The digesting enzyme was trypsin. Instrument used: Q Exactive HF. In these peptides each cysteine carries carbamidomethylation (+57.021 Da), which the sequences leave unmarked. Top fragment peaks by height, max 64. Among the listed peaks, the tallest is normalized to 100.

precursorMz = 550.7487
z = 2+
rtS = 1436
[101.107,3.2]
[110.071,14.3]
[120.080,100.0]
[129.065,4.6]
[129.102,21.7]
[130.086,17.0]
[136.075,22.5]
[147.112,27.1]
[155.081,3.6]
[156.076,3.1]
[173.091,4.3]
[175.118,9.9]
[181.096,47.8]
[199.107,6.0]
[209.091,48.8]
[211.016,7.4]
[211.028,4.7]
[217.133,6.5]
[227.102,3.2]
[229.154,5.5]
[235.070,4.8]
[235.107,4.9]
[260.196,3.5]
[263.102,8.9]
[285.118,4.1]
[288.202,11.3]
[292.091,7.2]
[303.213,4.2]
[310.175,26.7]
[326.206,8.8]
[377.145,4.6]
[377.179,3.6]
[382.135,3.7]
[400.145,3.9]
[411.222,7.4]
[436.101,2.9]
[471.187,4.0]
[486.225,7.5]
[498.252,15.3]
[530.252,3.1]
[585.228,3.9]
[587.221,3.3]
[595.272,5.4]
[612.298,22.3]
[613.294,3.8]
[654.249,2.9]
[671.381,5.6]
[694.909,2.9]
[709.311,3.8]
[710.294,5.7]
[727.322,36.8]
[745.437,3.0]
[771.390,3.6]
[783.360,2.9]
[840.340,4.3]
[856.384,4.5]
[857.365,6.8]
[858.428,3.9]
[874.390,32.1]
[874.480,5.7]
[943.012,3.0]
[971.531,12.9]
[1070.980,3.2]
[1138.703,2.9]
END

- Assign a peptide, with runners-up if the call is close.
  EPFDNSTYK
How sure: confident, 99%
Other candidates: none found

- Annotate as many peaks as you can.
  101.107 = Imm-K, 120.080 = Imm-F, 129.102 = y_1-H2O, 130.086 = y_1-NH3, 136.075 = Imm-Y, 147.112 = y_1, 199.107 = a_2, 209.091 = b_2-H2O, 227.102 = b_2, 235.107 = int FD-CO, 263.102 = int FD, 310.175 = y_2, 377.145 = int FDN, 411.222 = y_3, 471.187 = b_4-H2O, 486.225 = y_8^2+, 498.252 = y_4, 585.228 = b_5-H2O, 595.272 = y_5-NH3, 612.298 = y_5, 709.311 = y_6-H2O, 710.294 = y_6-NH3, 727.322 = y_6, 856.384 = y_7-H2O, 857.365 = y_7-NH3, 874.390 = y_7

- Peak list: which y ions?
  y1, y2, y3, y4, y5, y6, y7 and y8.